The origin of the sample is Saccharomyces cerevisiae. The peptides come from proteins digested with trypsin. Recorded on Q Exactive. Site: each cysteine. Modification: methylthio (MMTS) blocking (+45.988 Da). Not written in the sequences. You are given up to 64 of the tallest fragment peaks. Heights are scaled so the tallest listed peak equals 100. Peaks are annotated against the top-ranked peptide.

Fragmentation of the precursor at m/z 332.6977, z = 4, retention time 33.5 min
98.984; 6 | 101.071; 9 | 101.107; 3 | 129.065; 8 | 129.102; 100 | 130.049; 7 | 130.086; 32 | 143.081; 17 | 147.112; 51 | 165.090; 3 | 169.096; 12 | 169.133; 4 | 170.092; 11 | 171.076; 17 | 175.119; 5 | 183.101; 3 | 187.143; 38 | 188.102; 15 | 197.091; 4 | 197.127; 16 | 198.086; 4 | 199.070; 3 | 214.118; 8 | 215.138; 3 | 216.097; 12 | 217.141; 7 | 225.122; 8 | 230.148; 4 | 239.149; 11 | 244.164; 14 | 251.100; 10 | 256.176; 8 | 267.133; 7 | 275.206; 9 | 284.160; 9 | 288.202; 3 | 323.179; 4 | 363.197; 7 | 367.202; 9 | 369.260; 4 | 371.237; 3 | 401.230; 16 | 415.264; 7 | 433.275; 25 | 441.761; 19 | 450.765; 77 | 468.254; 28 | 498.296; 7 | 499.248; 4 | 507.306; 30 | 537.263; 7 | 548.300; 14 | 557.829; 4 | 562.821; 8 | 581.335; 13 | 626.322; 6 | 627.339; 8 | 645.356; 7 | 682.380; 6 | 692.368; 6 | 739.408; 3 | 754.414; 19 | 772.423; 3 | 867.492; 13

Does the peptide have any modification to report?
Yes, the peptide carries deamidation on N8.

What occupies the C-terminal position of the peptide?
The residue is lysine (K).

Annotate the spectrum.
147.112 = y1+ +K; 275.206 = y2+ +K; 433.275 = y4+ +GT; 217.141 = y4++; 548.300 = y5+ +N[+0.9840]; 645.356 = y6+ +P; 323.179 = y6++; 401.230 = y7++ +R; 450.765 = y8++ +V; 507.306 = y9++ +L; 557.829 = y10++ +T; 214.118 = b2+ +VN; 129.102 = y1-H2O+; 130.086 = y1-NH3+; 415.264 = y4-H2O+; 627.339 = y6-H2O+; 441.761 = y8-H2O++; 498.296 = y9-H2O++; 197.091 = b2-NH3+; 187.143 = internal TL-CO; 188.102 = internal NT-CO; 197.127 = internal TL-H2O; 198.086 = internal NT-H2O; 215.138 = internal TL; 216.097 = internal NT; 230.148 = internal TK; 256.176 = internal VR; 369.260 = internal LVR; 468.254 = internal VRPN[+0.9840]; 499.248 = internal PN[+0.9840]GTK; 101.107 = imm. K

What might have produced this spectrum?
  VNTLVRPN[+0.9840]GTKK (confident, 99%)

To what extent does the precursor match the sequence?
Error -0.2 ppm vs. calculated m/z 332.6978.

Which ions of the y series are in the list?
y1, y2, y4, y5, y6, y7, y8, y9 and y10.

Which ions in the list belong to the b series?
b2.

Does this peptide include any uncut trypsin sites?
The peptide has 1, after K11.